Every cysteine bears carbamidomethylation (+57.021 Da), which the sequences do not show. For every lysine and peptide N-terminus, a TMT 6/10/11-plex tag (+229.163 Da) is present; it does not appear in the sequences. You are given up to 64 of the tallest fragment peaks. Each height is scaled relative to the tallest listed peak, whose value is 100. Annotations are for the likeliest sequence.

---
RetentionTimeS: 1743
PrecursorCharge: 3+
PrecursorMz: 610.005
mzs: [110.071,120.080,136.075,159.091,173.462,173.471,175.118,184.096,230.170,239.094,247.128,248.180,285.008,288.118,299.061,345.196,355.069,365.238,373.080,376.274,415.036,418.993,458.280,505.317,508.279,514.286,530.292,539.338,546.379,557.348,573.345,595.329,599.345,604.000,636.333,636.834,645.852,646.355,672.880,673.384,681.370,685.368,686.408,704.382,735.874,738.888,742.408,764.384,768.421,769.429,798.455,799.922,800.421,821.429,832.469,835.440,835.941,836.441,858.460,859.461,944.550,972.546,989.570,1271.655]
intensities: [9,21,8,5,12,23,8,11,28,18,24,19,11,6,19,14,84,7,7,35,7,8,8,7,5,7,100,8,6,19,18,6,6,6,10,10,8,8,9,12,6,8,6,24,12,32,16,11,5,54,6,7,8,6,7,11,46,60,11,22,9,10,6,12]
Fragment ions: no ion series assigned
First choice: unidentified
Neutral mass: 1826.993 Da

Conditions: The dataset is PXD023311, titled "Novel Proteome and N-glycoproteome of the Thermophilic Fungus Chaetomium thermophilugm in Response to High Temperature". Organism of origin: Thermochaetoides thermophila. Sample conditions: strain: CGMCC 3.17990; material: mycelium; medium: CCM medium; time: 3 days growth; temperature: 30, 50 and 55 °C mixed in one TMT set; fraction: 10. Digest: trypsin. Tandem mass spectra were obtained on Q Exactive Plus by means of HCD fragmentation.